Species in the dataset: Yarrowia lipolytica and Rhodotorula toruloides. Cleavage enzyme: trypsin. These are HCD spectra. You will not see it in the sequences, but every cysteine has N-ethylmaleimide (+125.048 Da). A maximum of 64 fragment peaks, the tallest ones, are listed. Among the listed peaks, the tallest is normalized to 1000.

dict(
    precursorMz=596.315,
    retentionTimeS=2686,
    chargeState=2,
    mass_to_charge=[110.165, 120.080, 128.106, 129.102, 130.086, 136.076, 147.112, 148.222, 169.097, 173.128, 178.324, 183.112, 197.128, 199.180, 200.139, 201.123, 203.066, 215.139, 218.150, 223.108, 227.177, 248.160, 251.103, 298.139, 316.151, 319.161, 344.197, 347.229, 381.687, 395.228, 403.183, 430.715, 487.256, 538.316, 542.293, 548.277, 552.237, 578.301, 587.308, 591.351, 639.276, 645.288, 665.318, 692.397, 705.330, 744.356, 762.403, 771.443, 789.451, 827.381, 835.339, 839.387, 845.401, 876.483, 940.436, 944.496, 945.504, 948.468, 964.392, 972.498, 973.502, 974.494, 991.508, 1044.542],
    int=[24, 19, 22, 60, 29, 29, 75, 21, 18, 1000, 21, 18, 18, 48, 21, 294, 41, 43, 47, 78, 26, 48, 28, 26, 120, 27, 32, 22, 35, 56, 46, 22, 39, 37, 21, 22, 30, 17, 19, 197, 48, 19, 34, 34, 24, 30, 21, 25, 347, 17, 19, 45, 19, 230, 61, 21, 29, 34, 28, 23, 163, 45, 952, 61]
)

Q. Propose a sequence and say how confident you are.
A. {"TVDSPTPFVTK": "99%"}

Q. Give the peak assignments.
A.
| m/z | ion |
|---|---|
| 147.112 | y1 |
| 248.160 | y2 |
| 347.229 | y3 |
| 591.351 | y5 |
| 692.397 | y6 |
| 789.451 | y7 |
| 395.228 | y7(2+) |
| 876.483 | y8 |
| 991.508 | y9 |
| 201.123 | b2 |
| 316.151 | b3 |
| 403.183 | b4 |
| 845.401 | b8 |
| 129.102 | y1-H2O |
| 130.086 | y1-NH3 |
| 771.443 | y7-H2O |
| 973.502 | y9-H2O |
| 487.256 | y9-H2O(2+) |
| 183.112 | b2-H2O |
| 298.139 | b3-H2O |
| 173.128 | a2 |
| 587.308 | p-H2O(2+) |
| 203.066 | internal DS |
| 344.197 | internal PFV |
| 542.293 | internal PTPFV |
| 120.080 | immonium F |

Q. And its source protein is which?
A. RHTO0S14e00298g1_1 (RHTO0S_14e00298g, A0A061BH17, Rhodotorula toruloides), residues 269 to 279; number of other genes with the same peptide: 2.

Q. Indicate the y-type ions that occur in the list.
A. y1, y2, y3, y5, y6, y7, y8 and y9.